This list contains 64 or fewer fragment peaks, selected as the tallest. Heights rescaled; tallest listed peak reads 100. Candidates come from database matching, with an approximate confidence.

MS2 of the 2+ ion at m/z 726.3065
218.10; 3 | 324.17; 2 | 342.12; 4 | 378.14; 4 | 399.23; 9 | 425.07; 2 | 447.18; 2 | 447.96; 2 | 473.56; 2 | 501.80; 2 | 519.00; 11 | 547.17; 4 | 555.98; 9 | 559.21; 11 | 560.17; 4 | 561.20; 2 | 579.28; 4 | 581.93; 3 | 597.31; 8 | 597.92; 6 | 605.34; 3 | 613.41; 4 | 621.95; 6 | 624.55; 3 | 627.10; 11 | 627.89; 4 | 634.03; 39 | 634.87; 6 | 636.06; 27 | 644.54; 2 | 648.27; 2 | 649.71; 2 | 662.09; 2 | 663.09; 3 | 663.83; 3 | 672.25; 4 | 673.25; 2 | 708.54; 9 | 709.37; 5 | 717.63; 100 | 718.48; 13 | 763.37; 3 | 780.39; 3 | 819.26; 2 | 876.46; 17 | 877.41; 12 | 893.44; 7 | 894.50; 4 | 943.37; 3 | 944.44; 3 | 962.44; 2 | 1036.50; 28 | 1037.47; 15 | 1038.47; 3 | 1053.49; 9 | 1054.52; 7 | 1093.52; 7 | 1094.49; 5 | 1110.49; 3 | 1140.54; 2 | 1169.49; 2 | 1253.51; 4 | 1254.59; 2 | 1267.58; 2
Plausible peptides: {"QGPPERDLC[Carbamidomethyl]GC[Carbamidomethyl]Y": "99%"}
Modifications: carbamidomethylation on C9 and carbamidomethylation on C11
Molecular formula: C59H90N18O21S2
Mass error: +1.0 ppm
Explained intensity: 70%
Backbone bonds with an ion: 8 of 11
Residues the ladder does not order: Q1-G2, P4-E5, R6-D7
Peak labels:
218.10; 3 "none" | 324.17; 2 "y(2)-18" | 342.12; 4 "y(2)" | 378.14; 4 "none" | 399.23; 9 "y(3)" | 425.07; 2 "none" | 447.18; 2 "none" | 447.96; 2 "none" | 473.56; 2 "none" | 501.80; 2 "none" | 519.00; 11 "none" | 547.17; 4 "none" | 555.98; 9 "b(10)^2+" | 559.21; 11 "y(4)" | 560.17; 4 "y(4) isotope" | 561.20; 2 "none" | 579.28; 4 "none" | 581.93; 3 "none" | 597.31; 8 "none" | 597.92; 6 "none" | 605.34; 3 "none" | 613.41; 4 "none" | 621.95; 6 "none" | 624.55; 3 "none" | 627.10; 11 "none" | 627.89; 4 "none" | 634.03; 39 "y(10)^2+" | 634.87; 6 "none" | 636.06; 27 "b(11)^2+" | 644.54; 2 "none" | 648.27; 2 "b(6)-17" | 649.71; 2 "none" | 662.09; 2 "none" | 663.09; 3 "none" | 663.83; 3 "none" | 672.25; 4 "y(5)" | 673.25; 2 "y(5) isotope" | 708.54; 9 "none" | 709.37; 5 "none" | 717.63; 100 "precursor-18^2+" | 718.48; 13 "none" | 763.37; 3 "b(7)-17" | 780.39; 3 "b(7)" | 819.26; 2 "none" | 876.46; 17 "b(8)-17" | 877.41; 12 "b(8)-17 isotope" | 893.44; 7 "b(8)" | 894.50; 4 "b(8) isotope" | 943.37; 3 "y(7)" | 944.44; 3 "none" | 962.44; 2 "none" | 1036.50; 28 "b(9)-17" | 1037.47; 15 "b(9)-17 isotope" | 1038.47; 3 "none" | 1053.49; 9 "b(9)" | 1054.52; 7 "b(9) isotope" | 1093.52; 7 "b(10)-17" | 1094.49; 5 "b(10)-17 isotope" | 1110.49; 3 "b(10)" | 1140.54; 2 "none" | 1169.49; 2 "y(9)" | 1253.51; 4 "b(11)-17" | 1254.59; 2 "b(11)-17 isotope" | 1267.58; 2 "none"

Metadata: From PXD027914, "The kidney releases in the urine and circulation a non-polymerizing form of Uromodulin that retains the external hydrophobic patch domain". The sample derives from Homo sapiens. Sample conditions: method: Orbitrap Fusion Lumos, chymotrypsin digest, CID. Proteins were proteolysed with chymotrypsin. Fragmentation: CID. MS2 resolution: low (0.5 m/z tolerance).